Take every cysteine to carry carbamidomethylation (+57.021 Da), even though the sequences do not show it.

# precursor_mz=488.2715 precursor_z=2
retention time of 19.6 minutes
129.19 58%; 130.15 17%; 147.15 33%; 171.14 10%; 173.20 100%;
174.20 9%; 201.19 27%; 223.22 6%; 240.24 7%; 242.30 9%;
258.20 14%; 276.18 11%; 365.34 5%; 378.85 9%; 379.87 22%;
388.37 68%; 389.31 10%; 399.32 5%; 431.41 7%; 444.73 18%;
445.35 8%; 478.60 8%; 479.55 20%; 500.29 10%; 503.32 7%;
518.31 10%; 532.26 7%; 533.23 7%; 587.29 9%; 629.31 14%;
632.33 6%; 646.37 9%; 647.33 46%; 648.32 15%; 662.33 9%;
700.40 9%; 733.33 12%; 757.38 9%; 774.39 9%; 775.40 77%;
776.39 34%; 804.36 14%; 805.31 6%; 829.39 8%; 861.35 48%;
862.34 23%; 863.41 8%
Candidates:
1. SLKEEIEK (prob. 90%)
2. SLKEELEK (prob. 5%)
These differ only by I and L, which have the same mass.
Elemental formula: C42H74N10O16
Theoretical neutral mass: 974.5284 Da
Mass error: +0.0 ppm
Measured neutral mass: 974.528 Da
Explained peaks (top candidate):
129.19: y1-H2O+
147.15: y1+
173.20: a2+
201.19: b2+
258.20: y2-H2O+
276.18: y2+
388.37: y6++
444.73: y7++
479.55: prec-H2O++
500.29: y4-H2O+
518.31: y4+
587.29: b5+
629.31: y5-H2O+
647.33: y5+
648.32: y5+ isotope
700.40: b6+
757.38: y6-H2O+
775.40: y6+
776.39: y6+ isotope
829.39: b7+

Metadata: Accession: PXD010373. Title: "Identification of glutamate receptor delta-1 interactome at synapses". Organism: Mus musculus. The sample: strain: Swiss; material: brain synaptic membrane fraction; time: postnatal day 15; extract: immunoprecipitation, on-bead tryptic digest. Enzyme used for proteolysis: trypsin. MS2 spectra: HCD, acquired on Orbitrap Fusion Lumos. Fragment m/z values are accurate only to about 0.5.